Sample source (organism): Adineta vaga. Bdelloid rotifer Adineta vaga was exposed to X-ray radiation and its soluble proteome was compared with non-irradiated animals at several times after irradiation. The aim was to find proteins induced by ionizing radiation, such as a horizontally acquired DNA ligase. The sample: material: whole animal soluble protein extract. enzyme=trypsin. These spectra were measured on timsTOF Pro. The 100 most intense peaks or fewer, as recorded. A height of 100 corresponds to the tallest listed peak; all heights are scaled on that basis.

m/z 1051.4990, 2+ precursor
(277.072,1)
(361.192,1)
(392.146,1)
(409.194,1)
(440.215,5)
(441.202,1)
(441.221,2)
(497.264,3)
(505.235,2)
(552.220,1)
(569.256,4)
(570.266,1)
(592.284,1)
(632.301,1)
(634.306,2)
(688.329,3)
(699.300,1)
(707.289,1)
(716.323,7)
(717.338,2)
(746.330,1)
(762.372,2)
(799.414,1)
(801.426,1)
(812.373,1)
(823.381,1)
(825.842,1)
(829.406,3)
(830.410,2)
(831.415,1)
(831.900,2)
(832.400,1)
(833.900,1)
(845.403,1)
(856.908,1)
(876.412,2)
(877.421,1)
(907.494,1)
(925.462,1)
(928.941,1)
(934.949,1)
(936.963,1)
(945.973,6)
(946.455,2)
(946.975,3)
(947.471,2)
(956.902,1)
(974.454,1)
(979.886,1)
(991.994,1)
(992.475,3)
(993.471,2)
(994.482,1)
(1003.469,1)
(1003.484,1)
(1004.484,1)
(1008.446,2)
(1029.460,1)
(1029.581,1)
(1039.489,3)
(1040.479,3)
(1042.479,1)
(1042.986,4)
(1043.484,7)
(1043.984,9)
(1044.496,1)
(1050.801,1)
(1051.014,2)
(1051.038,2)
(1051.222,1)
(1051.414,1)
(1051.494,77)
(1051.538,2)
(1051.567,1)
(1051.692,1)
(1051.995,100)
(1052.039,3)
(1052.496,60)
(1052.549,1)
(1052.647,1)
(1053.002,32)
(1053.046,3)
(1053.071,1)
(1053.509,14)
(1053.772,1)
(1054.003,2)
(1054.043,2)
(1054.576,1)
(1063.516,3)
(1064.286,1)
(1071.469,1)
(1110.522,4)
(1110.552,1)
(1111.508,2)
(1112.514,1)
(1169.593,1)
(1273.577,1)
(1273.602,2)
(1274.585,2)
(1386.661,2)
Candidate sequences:
1. PNLDEFIYAYNHQANHR: 99%
Mods: none
Formula: C94H132N28O28
Theoretical neutral mass: 2100.9766 Da
Precursor mass error: +3.3 ppm
Cleavages seen: 9 of 16
Termini: one end was not made by the enzyme
Stretches of unproven order: P1-D4, H12-Q13, A14-R17
Interpreted peaks: y4 = 497.26 | y6 = 762.37 | y7 = 876.41 | y8 = 1039.49 | y9 = 1110.52 | y10 = 1273.58 | y11 = 1386.66 | y13^2 = 831.90 | b4 = 440.22 | b5 = 569.26 | b6 = 716.32 | b7 = 829.41 | b8 = 992.48 | b9 = 1063.52 | y3-NH3 = 409.19 | y13-NH3^2 = 823.38 | b5-NH3 = 552.22 | b6-NH3 = 699.30 | b7-NH3 = 812.37 | b8-H2O = 974.45 | a6 = 688.33 | parent-H2O^2 = 1042.48 | parent-NH3^2 = 1042.99 | parent^2 = 1051.49 | internal DEF = 392.15 | b4 iso1 = 441.22 | b7 iso1 = 830.41 | b7 iso2 = 831.42 | y13^2 iso1 = 832.40 | y7 iso1 = 877.42 | b8 iso1 = 993.47 | b8 iso2 = 994.48 | parent-NH3^2 iso1 = 1043.48 | parent-NH3^2 iso2 = 1043.98